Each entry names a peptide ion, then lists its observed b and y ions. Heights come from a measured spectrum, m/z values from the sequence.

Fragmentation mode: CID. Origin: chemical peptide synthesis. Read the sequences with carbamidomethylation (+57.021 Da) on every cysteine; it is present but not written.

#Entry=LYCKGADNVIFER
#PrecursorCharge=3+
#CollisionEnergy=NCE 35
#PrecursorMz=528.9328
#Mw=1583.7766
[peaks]
[175.1190,2] y(1)
[226.1186,1] y(3)++
[277.1547,10] b(2)
[282.6606,8] y(4)++
[304.1616,4] y(2)
[332.1949,2] y(5)++
[347.1731,1] b(6)++
[389.2163,1] y(6)++
[404.6866,3] b(7)++
[437.1853,4] b(3)
[446.7298,1] y(7)++
[451.2299,50] y(3)
[461.7080,10] b(8)++
[482.2484,1] y(8)++
[510.7591,2] y(9)++
[511.2422,42] b(9)++
[564.3140,83] y(4)
[565.2803,23] b(4)
[567.7842,15] b(10)++
[574.8066,5] y(10)++
[641.3184,2] b(11)++
[654.8219,100] y(11)++
[663.3824,4] y(5)
[693.3389,2] b(6)
[705.8397,1] b(12)++
[736.3536,17] y(12)++
[777.4254,2] y(6)
[808.3658,3] b(7)
[892.4523,1] y(7)
[922.4088,6] b(8)
[963.4894,1] y(8)
[1020.5109,1] y(9)
[1021.4772,11] b(9)
[1134.5612,1] b(10)

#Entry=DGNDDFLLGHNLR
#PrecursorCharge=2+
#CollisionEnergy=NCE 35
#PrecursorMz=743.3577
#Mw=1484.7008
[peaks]
[287.0986,2] b(3)
[288.2030,4] y(2)
[355.2088,3] y(6)++
[402.1255,13] b(4)
[402.2459,13] y(3)
[485.2851,8] y(8)++
[517.1525,10] b(5)
[539.3049,26] y(4)
[542.7383,14] b(10)++
[542.7985,14] y(9)++
[596.3263,100] y(5)
[600.3120,9] y(10)++
[656.3018,3] b(12)++
[657.3335,10] y(11)++
[664.2209,7] b(6)
[685.8442,46] y(12)++
[709.4104,62] y(6)
[777.3050,8] b(7)
[822.4944,29] y(7)
[890.3890,22] b(8)
[947.4105,3] b(9)
[969.5629,23] y(8)
[1084.4694,15] b(10)
[1084.5898,15] y(9)
[1198.5123,3] b(11)
[1199.6167,5] y(10)
[1311.5964,6] b(12)
[1313.6597,1] y(11)
[1370.6812,1] y(12)

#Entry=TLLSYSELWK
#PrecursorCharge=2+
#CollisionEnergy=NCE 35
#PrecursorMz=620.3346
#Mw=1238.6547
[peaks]
[215.1390,31] b(2)
[328.2231,14] b(3)
[333.1921,7] y(2)
[413.2107,1] y(6)++
[415.2551,7] b(4)
[446.2762,3] y(3)
[456.7267,1] y(7)++
[513.2687,14] y(8)++
[569.8108,3] y(9)++
[575.3188,7] y(4)
[578.3184,5] b(5)
[662.3508,20] y(5)
[665.3505,2] b(6)
[794.3931,1] b(7)
[825.4141,23] y(6)
[907.4771,4] b(8)
[912.4462,69] y(7)
[1025.5303,100] y(8)
[1093.5564,11] b(9)
[1138.6143,1] y(9)

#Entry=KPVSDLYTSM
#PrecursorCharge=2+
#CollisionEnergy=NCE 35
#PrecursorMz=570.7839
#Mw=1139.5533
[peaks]
[226.1550,3] b(2)
[237.0903,54] y(2)
[264.1448,1] b(5)++
[325.2234,9] b(3)
[338.1380,23] y(3)
[402.2185,3] b(7)++
[412.2554,6] b(4)
[452.7424,11] b(8)++
[501.2014,16] y(4)
[527.2824,10] b(5)
[614.2854,4] y(5)
[640.3665,33] b(6)
[729.3124,3] y(6)
[803.4298,67] b(7)
[816.3444,6] y(7)
[904.4775,100] b(8)
[915.4128,3] y(8)
[991.5095,45] b(9)
[1012.4656,1] y(9)

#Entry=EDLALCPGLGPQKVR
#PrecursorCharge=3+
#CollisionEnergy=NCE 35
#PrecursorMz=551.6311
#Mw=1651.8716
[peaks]
[175.1190,5] y(1)
[245.0768,3] b(2)
[265.6741,1] y(4)++
[274.1874,4] y(2)
[314.2005,2] y(5)++
[342.7112,4] y(6)++
[358.1609,2] b(3)
[399.2532,1] y(7)++
[402.2823,40] y(3)
[427.7640,4] y(8)++
[429.1980,5] b(4)
[476.2903,48] y(9)++
[530.3409,12] y(4)
[542.2820,56] b(5)
[556.3057,30] y(10)++
[612.8477,100] y(11)++
[627.3937,6] y(5)
[648.3663,37] y(12)++
[684.4152,24] y(6)
[690.3530,1] b(13)++
[702.3127,10] b(6)
[704.9083,7] y(13)++
[739.8872,2] b(14)++
[762.4218,3] y(14)++
[797.4992,6] y(7)
[799.3655,1] b(7)
[854.5207,2] y(8)
[856.3869,1] b(8)
[951.5734,2] y(9)
[969.4710,1] b(9)
[1251.6038,1] b(12)

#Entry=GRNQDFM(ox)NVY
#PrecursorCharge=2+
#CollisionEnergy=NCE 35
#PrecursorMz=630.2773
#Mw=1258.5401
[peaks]
[182.0812,1] y(1)
[214.1299,1] b(2)
[281.1496,1] y(2)
[286.1328,1] b(5)++
[328.1728,1] b(3)
[395.1925,1] y(3)
[433.1847,1] b(7)++
[456.2314,1] b(4)
[490.2061,2] b(8)++
[539.7404,100] b(9)++
[542.2279,1] y(4)
[571.2583,2] b(5)
[601.7666,1] y(9)++
[689.2963,1] y(5)
[718.3267,2] b(6)
[804.3232,1] y(6)
[865.3621,3] b(7)
[932.3818,1] y(7)
[979.4050,2] b(8)
[1046.4248,1] y(8)
[1078.4735,2] b(9)

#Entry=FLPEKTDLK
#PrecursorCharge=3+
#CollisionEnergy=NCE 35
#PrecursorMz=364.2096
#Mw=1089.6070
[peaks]
[147.1128,1] y(1)
[188.1155,1] y(3)++
[238.6394,1] y(4)++
[260.1969,9] y(2)
[261.1598,18] b(2)
[302.6869,1] y(5)++
[308.1787,1] b(5)++
[358.2125,1] b(3)
[358.7025,1] b(6)++
[375.2238,1] y(3)
[415.7346,100] y(7)++
[416.2160,100] b(7)++
[472.2766,2] y(8)++
[472.7580,2] b(8)++
[476.2715,1] y(4)
[487.2551,1] b(4)
[604.3665,1] y(5)
[615.3501,1] b(5)
[733.4091,1] y(6)
[831.4247,1] b(7)

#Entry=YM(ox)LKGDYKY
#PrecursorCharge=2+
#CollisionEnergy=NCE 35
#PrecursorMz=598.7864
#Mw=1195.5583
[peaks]
[182.0812,2] y(1)
[305.1569,1] b(5)++
[310.1761,8] y(2)
[311.1060,19] b(2)
[323.1476,1] y(5)++
[362.6703,1] b(6)++
[387.1951,1] y(6)++
[424.1901,9] b(3)
[443.7371,1] y(7)++
[444.2020,1] b(7)++
[473.2395,71] y(3)
[508.2495,80] b(8)++
[517.2548,21] y(8)++
[552.2850,3] b(4)
[588.2664,1] y(4)
[609.3065,1] b(5)
[645.2878,9] y(5)
[724.3334,100] b(6)
[773.3828,7] y(6)
[886.4669,16] y(7)
[887.3968,42] b(7)
[1015.4918,6] b(8)
[1033.5023,1] y(8)

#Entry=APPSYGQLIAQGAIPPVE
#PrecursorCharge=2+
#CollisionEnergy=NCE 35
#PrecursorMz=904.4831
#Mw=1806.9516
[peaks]
[266.1499,1] b(3)
[344.1816,3] y(3)
[353.1819,1] b(4)
[441.2344,98] y(4)
[516.2453,1] b(5)
[554.3184,1] y(5)
[573.2667,1] b(6)
[625.3555,1] y(6)
[682.3770,2] y(7)
[701.3253,1] b(7)
[810.4356,2] y(8)
[814.4094,2] b(8)
[881.4727,6] y(9)
[927.4935,7] b(9)
[994.5568,1] y(10)
[998.5306,2] b(10)
[1107.6409,1] y(11)
[1126.5891,3] b(11)
[1183.6106,1] b(12)
[1235.6995,1] y(12)
[1254.6477,3] b(13)
[1292.7208,1] y(13)
[1367.7318,100] b(14)
[1455.7842,1] y(14)
[1464.7845,1] b(15)

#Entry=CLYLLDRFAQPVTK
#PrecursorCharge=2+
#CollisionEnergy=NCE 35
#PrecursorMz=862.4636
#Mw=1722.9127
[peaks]
[248.1605,3] y(2)
[274.1220,2] b(2)
[347.2289,2] y(3)
[437.1853,15] b(3)
[444.2816,34] y(4)
[467.7444,1] b(7)++
[473.7771,1] y(8)++
[531.2905,1] y(9)++
[541.2786,1] b(8)++
[550.2694,5] b(4)
[572.3402,3] y(5)
[576.7972,1] b(9)++
[587.8326,1] y(10)++
[640.8264,5] b(10)++
[643.3774,4] y(6)
[644.3746,3] y(11)++
[663.3535,3] b(5)
[689.3528,4] b(11)++
[725.9062,5] y(12)++
[738.8870,2] b(12)++
[778.3804,7] b(6)
[782.4483,2] y(13)++
[789.4109,4] b(13)++
[790.4457,4] y(7)
[934.4815,5] b(7)
[946.5469,30] y(8)
[1061.5739,10] y(9)
[1081.5499,6] b(8)
[1152.5870,21] b(9)
[1174.6578,9] y(10)
[1280.6456,100] b(10)
[1287.7419,6] y(11)
[1377.6984,1] b(11)
[1450.8053,4] y(12)
[1476.7667,19] b(12)
[1563.8893,1] y(13)
[1577.8145,6] b(13)

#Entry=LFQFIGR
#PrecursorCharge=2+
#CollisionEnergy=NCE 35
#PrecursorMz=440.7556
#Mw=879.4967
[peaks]
[175.1190,2] y(1)
[232.1404,11] y(2)
[261.1598,34] b(2)
[310.6794,15] y(5)++
[345.2245,9] y(3)
[384.2136,7] y(6)++
[389.2183,21] b(3)
[492.2929,42] y(4)
[536.2867,5] b(4)
[620.3515,100] y(5)
[649.3708,6] b(5)
[706.3923,2] b(6)
[767.4199,6] y(6)

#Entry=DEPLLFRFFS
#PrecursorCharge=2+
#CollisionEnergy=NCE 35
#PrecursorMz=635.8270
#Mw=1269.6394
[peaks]
[245.0768,6] b(2)
[253.1183,5] y(2)
[342.1296,4] b(3)
[352.1818,1] y(5)++
[400.1867,3] y(3)
[436.2372,2] b(7)++
[455.2137,6] b(4)
[465.2658,2] y(7)++
[509.7715,7] b(8)++
[513.7922,89] y(8)++
[556.2878,10] y(4)
[568.2977,20] b(5)
[578.3135,13] y(9)++
[583.3057,100] b(9)++
[703.3562,17] y(5)
[715.3661,4] b(6)
[816.4403,11] y(6)
[871.4672,6] b(7)
[929.5244,3] y(7)
[1018.5356,8] b(8)
[1026.5771,13] y(8)
[1165.6040,2] b(9)

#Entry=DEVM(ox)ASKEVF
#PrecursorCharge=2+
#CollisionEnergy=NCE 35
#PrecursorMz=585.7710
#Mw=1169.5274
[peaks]
[166.0863,4] y(1)
[245.0768,4] b(2)
[265.1547,4] y(2)
[305.1658,1] y(5)++
[340.6843,1] y(6)++
[344.1452,3] b(3)
[389.1760,1] b(7)++
[394.1973,1] y(3)
[414.2020,1] y(7)++
[453.6973,43] b(8)++
[491.1806,4] b(4)
[503.2315,100] b(9)++
[522.2922,4] y(4)
[528.2575,2] y(9)++
[562.2177,5] b(5)
[609.3243,4] y(5)
[649.2498,6] b(6)
[680.3614,5] y(6)
[777.3447,5] b(7)
[827.3968,7] y(7)
[906.3873,74] b(8)
[926.4652,2] y(8)
[1005.4557,82] b(9)
[1055.5078,1] y(9)